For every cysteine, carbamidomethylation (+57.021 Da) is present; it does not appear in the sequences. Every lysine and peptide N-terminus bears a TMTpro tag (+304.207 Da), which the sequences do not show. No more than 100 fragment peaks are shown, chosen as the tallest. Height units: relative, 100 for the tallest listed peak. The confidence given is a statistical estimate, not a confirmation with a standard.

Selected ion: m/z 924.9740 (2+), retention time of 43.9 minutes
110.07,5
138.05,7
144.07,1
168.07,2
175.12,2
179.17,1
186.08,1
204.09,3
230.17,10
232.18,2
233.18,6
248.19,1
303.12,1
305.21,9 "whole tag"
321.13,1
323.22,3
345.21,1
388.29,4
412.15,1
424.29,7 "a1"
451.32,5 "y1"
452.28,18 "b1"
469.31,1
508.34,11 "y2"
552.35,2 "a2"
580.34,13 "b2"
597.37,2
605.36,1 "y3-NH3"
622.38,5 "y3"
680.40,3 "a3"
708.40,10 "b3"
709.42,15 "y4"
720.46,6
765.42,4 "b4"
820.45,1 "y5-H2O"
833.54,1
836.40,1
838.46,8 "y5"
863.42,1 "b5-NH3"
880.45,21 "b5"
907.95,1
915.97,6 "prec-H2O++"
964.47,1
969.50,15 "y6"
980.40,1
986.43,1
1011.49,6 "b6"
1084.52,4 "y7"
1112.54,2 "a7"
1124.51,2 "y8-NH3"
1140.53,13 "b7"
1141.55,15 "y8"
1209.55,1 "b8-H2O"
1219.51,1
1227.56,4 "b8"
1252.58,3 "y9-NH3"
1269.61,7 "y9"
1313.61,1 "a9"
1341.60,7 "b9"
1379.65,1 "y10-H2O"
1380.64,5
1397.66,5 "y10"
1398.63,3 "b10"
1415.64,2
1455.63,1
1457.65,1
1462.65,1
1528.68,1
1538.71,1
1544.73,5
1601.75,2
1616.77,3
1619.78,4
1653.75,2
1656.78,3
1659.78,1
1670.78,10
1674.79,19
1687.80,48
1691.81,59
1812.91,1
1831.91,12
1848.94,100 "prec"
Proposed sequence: FQQGDMESNGK (99%)
Precursor mass error: +0.1 ppm
Bond coverage: 10 of 10
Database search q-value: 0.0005
Protein: Glucose-6-phosphate isomerase (Gpi, Q6P6V0)
Residues: 352-362
Measured neutral mass: 1847.933 Da

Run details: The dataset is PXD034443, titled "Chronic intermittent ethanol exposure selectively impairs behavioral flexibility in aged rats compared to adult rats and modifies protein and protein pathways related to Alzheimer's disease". Species of origin: Rattus norvegicus. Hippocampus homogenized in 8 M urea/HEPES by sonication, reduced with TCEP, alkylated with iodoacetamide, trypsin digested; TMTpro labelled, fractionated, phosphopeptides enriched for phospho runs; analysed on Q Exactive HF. Conditions of this sample: material: hippocampus; time: young adult (8 weeks old at start); tmt mix: ethanol gavage and water gavage rats; fraction: 24. The digestion used trypsin. Note that the instrument was Q Exactive HF.